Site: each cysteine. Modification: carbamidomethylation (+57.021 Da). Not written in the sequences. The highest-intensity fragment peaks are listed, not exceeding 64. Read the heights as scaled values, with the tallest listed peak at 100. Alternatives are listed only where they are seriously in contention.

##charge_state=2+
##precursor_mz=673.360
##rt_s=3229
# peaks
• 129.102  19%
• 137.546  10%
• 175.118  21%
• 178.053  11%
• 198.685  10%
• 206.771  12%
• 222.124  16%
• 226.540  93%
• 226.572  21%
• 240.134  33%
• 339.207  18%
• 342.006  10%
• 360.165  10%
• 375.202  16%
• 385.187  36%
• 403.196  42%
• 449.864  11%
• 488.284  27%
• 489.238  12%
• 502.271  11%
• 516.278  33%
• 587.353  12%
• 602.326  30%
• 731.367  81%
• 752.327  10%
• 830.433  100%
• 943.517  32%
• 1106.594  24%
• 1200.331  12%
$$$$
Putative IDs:
* [Gln->pyro-Glu]-QKYIVEIQGER, probability 0.99
PTMs: cyclisation to pyroglutamate on the N-terminus; Theoretical neutral mass: 1344.7038 Da; Intensity explained: 62%; Bond coverage: 7 of 10; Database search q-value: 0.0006; Source protein: Uncharacterized protein (CBS1_04960, A0ABX5QRW9); Residues: 131-141
Annotated peaks:
175.118 y1+ +R
489.238 y4+ +QGE
602.326 y5+ +I
731.367 y6+ +E
830.433 y7+ +V
943.517 y8+ +I
240.134 b2+ +[Gln->pyro-Glu]-QK
403.196 b3+ +Y
516.278 b4+ +I
222.124 b2-H2O+
385.187 b3-H2O+
375.202 a3+
488.284 a4+

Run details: Sample origin: Fervidobacterium changbaicum. Cleavage enzyme: trypsin. Mass spectrometer: Orbitrap Exploris 480.